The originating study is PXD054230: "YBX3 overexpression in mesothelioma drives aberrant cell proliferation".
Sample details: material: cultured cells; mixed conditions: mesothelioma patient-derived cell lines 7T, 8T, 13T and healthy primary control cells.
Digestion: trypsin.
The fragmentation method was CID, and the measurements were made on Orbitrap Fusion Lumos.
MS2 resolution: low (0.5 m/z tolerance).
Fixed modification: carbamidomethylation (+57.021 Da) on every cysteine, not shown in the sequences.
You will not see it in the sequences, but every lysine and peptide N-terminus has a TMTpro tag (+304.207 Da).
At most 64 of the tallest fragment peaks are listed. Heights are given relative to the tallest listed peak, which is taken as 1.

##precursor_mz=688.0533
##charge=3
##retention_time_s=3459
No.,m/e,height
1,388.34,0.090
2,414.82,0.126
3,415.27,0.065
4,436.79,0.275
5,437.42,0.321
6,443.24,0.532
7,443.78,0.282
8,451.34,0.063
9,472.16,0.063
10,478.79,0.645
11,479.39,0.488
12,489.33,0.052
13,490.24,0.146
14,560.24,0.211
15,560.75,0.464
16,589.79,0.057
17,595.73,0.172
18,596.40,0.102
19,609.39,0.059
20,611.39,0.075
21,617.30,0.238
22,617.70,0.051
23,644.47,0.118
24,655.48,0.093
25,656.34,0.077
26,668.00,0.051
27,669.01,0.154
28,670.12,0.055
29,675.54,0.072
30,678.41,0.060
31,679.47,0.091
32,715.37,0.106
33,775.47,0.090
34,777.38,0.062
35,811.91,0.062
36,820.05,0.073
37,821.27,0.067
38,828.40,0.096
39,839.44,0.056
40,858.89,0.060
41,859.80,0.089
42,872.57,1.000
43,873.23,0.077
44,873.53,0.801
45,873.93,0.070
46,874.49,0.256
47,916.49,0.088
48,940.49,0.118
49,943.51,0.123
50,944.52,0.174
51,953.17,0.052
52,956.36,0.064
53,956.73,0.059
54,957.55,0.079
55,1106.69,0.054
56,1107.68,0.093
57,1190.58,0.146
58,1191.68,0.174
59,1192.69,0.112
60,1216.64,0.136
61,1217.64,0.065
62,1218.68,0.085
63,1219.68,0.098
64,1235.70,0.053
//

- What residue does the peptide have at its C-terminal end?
  Arginine (R)

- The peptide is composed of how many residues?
  The peptide has 17 residues.

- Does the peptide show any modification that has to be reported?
  Modifications to report: none.

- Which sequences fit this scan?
  ANPQLGAYAPPPHVIGR, probability 99%

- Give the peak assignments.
  872.57  y8
478.79  b7²⁺
443.24  b6²⁺
560.75  b8²⁺
436.79  y8²⁺
944.52  b16²⁺
595.73  b9²⁺
490.24  b2
1190.58  b9
414.82  b5²⁺
943.51  y9
644.47  b10²⁺
715.37  b4
828.40  b5
775.47  y7
388.34  y7²⁺
859.80  b14²⁺
916.49  b15²⁺
678.41  y6
1106.69  y10

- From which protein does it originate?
  Apolipoprotein L2 (APOL2, Q9BQE5), residues 232 to 248.

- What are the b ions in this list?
  b2, b4, b5, b6, b7, b8, b9, b10, b14, b15 and b16.

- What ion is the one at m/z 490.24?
  That's b2 at m/z 490.24, in other words the first 2 residues (AN), charge 1+.

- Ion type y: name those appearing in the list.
  y6, y7, y8, y9 and y10.